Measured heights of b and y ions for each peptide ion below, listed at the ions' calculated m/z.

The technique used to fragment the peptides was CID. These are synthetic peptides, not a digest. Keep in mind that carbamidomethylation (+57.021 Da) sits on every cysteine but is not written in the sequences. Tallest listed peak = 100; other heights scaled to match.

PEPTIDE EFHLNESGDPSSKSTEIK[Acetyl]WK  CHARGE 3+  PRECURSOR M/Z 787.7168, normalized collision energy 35
mz 666.862 intens 100 <y11(2+)>, mz 1029.427 intens 21 <b9>, mz 770.347 intens 14 <b6>, mz 917.945 intens 12 <y16(2+)>, mz 974.487 intens 9 <y17(2+)>,
mz 752.886 intens 6 <y13(2+)>, mz 933.504 intens 6 <y7>, mz 724.375 intens 4 <y12(2+)>, mz 616.382 intens 3 <y4>, mz 745.424 intens 3 <y5>,
mz 1043.016 intens 3 <y18(2+)>, mz 333.192 intens 2 <y2>, mz 414.177 intens 2 <b3>, mz 503.298 intens 2 <y3>, mz 527.261 intens 2 <b4>,
mz 574.819 intens 2 <y9(2+)>, mz 618.335 intens 2 <y10(2+)>, mz 641.304 intens 2 <b5>, mz 650.776 intens 2 <b12(2+)>, mz 714.823 intens 2 <b13(2+)>,
mz 758.339 intens 2 <b14(2+)>, mz 796.402 intens 2 <y14(2+)>, mz 846.472 intens 2 <y6>, mz 860.923 intens 2 <y15(2+)>, mz 929.926 intens 2 <b17(2+)>,
mz 1014.979 intens 2 <b18(2+)>, mz 1108.019 intens 2 <b19(2+)>, mz 1148.631 intens 2 <y9>, mz 1332.716 intens 2 <y11>, mz 914.400 intens 1 <b8>,
mz 1061.599 intens 1 <y8>, mz 1428.639 intens 1 <b13>

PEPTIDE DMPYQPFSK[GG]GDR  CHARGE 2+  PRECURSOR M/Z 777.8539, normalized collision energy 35
mz 654.820 intens 100 <y10(2+)>, mz 920.458 intens 45 <y7>, mz 720.340 intens 15 <y11(2+)>, mz 635.249 intens 7 <b5>, mz 1048.517 intens 6 <y8>,
mz 676.337 intens 3 <y5>, mz 1308.633 intens 2 <y10>, mz 347.167 intens 1 <y3>, mz 507.191 intens 1 <b4>, mz 524.762 intens 1 <y8(2+)>,
mz 589.305 intens 1 <y4>, mz 1211.580 intens 1 <y9>

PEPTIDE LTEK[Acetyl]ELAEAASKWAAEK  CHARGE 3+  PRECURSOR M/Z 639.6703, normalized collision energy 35
mz 851.936 intens 100 <y15(2+)>, mz 787.415 intens 39 <y14(2+)>, mz 902.460 intens 39 <y16(2+)>, mz 702.362 intens 31 <y13(2+)>, mz 581.299 intens 10 <y11(2+)>,
mz 604.309 intens 9 <y5>, mz 481.259 intens 8 <y9(2+)>, mz 545.780 intens 7 <y10(2+)>, mz 215.139 intens 5 <b2>, mz 819.436 intens 5 <y7>,
mz 514.287 intens 4 <b4>, mz 890.473 intens 4 <y8>, mz 732.404 intens 3 <y6>, mz 885.949 intens 3 <b16(2+)>, mz 418.230 intens 2 <y4>,
mz 445.740 intens 2 <y8(2+)>, mz 478.750 intens 2 <b8(2+)>, mz 549.787 intens 2 <b10(2+)>, mz 756.414 intens 2 <b6>, mz 961.510 intens 2 <y9>,
mz 344.182 intens 1 <b3>, mz 410.222 intens 1 <y7(2+)>, mz 414.229 intens 1 <b7(2+)>, mz 785.909 intens 1 <b14(2+)>, mz 821.428 intens 1 <b15(2+)>,
mz 956.494 intens 1 <b8>, mz 1027.531 intens 1 <b9>, mz 1090.553 intens 1 <y10>, mz 1161.590 intens 1 <y11>

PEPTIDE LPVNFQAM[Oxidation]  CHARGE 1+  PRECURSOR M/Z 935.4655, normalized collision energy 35
mz 699.382 intens 100 <b6>, mz 770.420 intens 97 <b7>, mz 571.324 intens 51 <b5>, mz 626.260 intens 31 <y5>, mz 822.381 intens 21 <y7>,
mz 512.217 intens 19 <y4>, mz 424.255 intens 16 <b4>, mz 725.329 intens 14 <y6>, mz 365.149 intens 9 <y3>, mz 310.213 intens 3 <b3>

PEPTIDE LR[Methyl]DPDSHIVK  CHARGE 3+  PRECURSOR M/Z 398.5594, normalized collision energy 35
mz 292.182 intens 100 <y5(2+)>, mz 611.315 intens 47 <b5>, mz 474.749 intens 20 <b8(2+)>, mz 583.356 intens 19 <y5>, mz 524.283 intens 15 <b9(2+)>,
mz 698.383 intens 14 <y6>, mz 359.265 intens 12 <y3>, mz 418.206 intens 11 <b7(2+)>, mz 147.113 intens 9 <y1>, mz 284.208 intens 9 <b2>,
mz 306.161 intens 9 <b5(2+)>, mz 246.181 intens 7 <y2>, mz 248.648 intens 7 <b4(2+)>, mz 496.324 intens 5 <y4>, mz 349.677 intens 3 <b6(2+)>,
mz 399.235 intens 3 <b3>, mz 455.735 intens 3 <y8(2+)>, mz 540.793 intens 3 <y9(2+)>, mz 835.406 intens 1 <b7>

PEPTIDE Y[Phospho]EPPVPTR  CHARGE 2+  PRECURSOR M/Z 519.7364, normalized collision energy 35
mz 373.080 intens 100 <b2>, mz 666.253 intens 97 <b5>, mz 569.341 intens 14 <y5>, mz 470.132 intens 5 <b3>, mz 175.119 intens 3 <y1>,
mz 285.174 intens 3 <y5(2+)>, mz 472.288 intens 3 <y4>, mz 567.185 intens 3 <b4>

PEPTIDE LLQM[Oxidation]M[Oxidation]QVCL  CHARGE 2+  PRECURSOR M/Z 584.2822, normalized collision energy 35
mz 519.260 intens 100 <y4>, mz 876.432 intens 82 <b7>, mz 292.133 intens 47 <y2>, mz 777.363 intens 21 <b6>, mz 391.201 intens 17 <y3>,
mz 649.305 intens 9 <b5>, mz 502.269 intens 4 <b4>, mz 813.330 intens 4 <y6>, mz 1036.462 intens 4 <b8>, mz 355.234 intens 3 <b3>,
mz 666.295 intens 3 <y5>, mz 227.175 intens 1 <b2>